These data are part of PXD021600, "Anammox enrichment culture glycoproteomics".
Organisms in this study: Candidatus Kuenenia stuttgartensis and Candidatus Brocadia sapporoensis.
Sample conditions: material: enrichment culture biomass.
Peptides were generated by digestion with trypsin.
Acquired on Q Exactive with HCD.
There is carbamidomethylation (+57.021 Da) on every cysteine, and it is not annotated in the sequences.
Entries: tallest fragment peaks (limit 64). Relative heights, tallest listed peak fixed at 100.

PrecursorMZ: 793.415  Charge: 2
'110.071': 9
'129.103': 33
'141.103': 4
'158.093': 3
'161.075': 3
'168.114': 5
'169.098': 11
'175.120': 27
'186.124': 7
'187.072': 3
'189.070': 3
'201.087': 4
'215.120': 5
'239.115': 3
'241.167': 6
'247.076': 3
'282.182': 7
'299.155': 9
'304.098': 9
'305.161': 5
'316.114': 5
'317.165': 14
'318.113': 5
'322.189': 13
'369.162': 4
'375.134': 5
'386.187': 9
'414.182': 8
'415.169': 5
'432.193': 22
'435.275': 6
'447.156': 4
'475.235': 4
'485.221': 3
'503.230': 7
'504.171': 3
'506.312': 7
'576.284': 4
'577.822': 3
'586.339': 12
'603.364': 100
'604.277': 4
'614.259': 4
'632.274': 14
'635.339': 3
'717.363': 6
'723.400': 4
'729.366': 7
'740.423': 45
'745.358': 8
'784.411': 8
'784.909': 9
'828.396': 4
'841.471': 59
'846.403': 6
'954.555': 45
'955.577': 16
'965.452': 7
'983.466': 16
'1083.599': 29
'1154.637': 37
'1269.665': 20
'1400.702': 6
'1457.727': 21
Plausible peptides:
  KGMDAELTHPAIFR [99%]
Formula: C70H112N20O20S
Calculated mass: 1584.8082 Da
Share of listed intensity explained: 90%
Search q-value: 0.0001
Taxon: Kuenenia stuttgartiensis
Annotated peaks:
m/z 110.071: immonium H
m/z 158.093: y(1)-NH3
m/z 161.075: internal GM-CO
m/z 168.114: b(2)-H2O
m/z 169.098: b(2)-NH3
m/z 175.120: y(1)
m/z 186.124: b(2)
m/z 187.072: internal DA
m/z 189.070: internal GM
m/z 201.087: internal AE
m/z 239.115: internal TH
m/z 247.076: internal MD
m/z 282.182: internal PAI
m/z 299.155: b(3)-H2O
m/z 304.098: internal GMD
m/z 305.161: y(2)-NH3
m/z 316.114: internal DAE
m/z 317.165: b(3)
m/z 318.113: internal MDA
m/z 322.189: y(2)
m/z 375.134: internal GMDA
m/z 414.182: b(4)-H2O
m/z 415.169: b(4)-NH3
m/z 432.193: b(4)
m/z 435.275: y(3)
m/z 447.156: internal MDAE
m/z 475.235: a(5)
m/z 485.221: b(5)-H2O
m/z 503.230: b(5)
m/z 506.312: y(4)
m/z 576.284: b(11)++
m/z 577.822: y(10)++
m/z 586.339: y(5)-NH3
m/z 603.364: y(5)
m/z 604.277: a(6)
m/z 614.259: b(6)-H2O
m/z 632.274: b(6)
m/z 635.339: y(11)++
m/z 717.363: a(7)
m/z 723.400: y(6)-NH3
m/z 729.366: y(13)++
m/z 740.423: y(6)
m/z 745.358: b(7)
m/z 784.411: p-H2O++
m/z 784.909: p-NH3++
m/z 828.396: b(8)-H2O
m/z 841.471: y(7)
m/z 846.403: b(8)
m/z 954.555: y(8)
m/z 965.452: b(9)-H2O
m/z 983.466: b(9)
m/z 1083.599: y(9)
m/z 1154.637: y(10)
m/z 1269.665: y(11)
m/z 1400.702: y(12)
m/z 1457.727: y(13)